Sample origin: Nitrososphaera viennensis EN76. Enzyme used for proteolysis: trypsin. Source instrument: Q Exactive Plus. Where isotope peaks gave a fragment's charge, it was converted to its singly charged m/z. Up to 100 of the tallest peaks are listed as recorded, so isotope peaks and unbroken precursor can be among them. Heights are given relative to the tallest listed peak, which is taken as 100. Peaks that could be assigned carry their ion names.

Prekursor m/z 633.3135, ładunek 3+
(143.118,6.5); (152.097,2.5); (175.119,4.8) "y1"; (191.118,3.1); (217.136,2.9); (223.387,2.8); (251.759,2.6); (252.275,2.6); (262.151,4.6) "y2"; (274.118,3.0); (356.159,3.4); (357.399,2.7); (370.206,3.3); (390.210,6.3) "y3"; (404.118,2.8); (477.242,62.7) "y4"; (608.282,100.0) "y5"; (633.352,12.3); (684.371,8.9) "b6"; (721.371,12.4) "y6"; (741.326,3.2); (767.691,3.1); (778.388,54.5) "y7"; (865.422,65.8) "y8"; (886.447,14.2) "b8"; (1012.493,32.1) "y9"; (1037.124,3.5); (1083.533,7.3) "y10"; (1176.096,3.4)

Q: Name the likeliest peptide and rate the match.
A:
1. LKEANQMAFSGLMSQSR (99%)

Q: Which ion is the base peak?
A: m/z 608.282, ion y5, the last 5 residues (MSQSR), charge 1+.

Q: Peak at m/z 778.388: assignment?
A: What appears at m/z 778.388 is y7, namely the last 7 residues (GLMSQSR), charge 1+.

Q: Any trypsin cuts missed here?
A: The count is 1, after K2.

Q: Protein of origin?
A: Mevalonate kinase (mvk, A0A060HIS7), residues 213 to 229.